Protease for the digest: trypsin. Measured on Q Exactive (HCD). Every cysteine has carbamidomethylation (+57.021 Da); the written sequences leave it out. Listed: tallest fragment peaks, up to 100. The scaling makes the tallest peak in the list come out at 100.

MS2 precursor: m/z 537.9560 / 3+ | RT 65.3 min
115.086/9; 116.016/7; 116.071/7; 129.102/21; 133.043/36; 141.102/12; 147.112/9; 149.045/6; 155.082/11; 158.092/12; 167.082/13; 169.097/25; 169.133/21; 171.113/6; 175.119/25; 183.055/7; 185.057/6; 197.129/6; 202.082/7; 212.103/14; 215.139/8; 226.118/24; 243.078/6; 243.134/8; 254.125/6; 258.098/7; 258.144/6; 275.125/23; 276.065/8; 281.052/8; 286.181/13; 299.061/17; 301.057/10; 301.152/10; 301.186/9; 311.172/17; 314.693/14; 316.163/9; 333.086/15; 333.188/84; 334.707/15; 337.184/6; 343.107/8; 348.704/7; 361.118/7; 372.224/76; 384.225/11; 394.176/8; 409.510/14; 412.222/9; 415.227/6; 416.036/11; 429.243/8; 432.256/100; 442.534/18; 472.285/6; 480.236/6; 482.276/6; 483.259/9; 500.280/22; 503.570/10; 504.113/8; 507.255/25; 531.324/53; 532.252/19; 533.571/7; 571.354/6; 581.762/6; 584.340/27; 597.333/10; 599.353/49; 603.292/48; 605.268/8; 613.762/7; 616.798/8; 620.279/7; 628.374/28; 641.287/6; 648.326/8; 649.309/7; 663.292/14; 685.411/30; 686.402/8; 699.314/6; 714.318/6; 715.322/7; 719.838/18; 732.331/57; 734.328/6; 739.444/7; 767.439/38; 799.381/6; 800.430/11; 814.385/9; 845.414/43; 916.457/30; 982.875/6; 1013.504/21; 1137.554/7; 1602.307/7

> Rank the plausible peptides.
{"VAKSNVPALEACPQK": "99%"}

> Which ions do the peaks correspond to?
432.256 [b9-NH3(2+)]; 372.224 [y3]; 732.331 [y6]; 599.353 [b6]; 603.292 [y5]; 845.414 [y7]; 767.439 [b8]; 133.043 [imm C(cam)]; 916.457 [y8]; 507.255 [y9(2+)]; 500.280 [b5]; 1013.504 [y9]; 129.102 [y1-H2O]; 532.252 [y4]; 311.172 [int(NVP)]; 141.102 [b3-H2O(2+)]; 384.225 [b8(2+)]; 301.152 [int(SNV)]; 483.259 [b5-NH3]; 147.112 [y1]; 429.243 [int(KSNV)]; 343.107 [int(EAC-H2O)]; 648.326 [y12-H2O(2+)]; 348.704 [b7(2+)]; 361.118 [int(EAC)]; 739.444 [a8]; 258.144 [y2-NH3]; 714.318 [y6-H2O]; 571.354 [a6]; 482.276 [b5-H2O]; 472.285 [a5]; 171.113 [b2]

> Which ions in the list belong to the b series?
b2, b5, b6, b7 and b8.

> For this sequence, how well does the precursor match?
Using the theoretical m/z of 537.9556, one obtains an error of +0.7 ppm.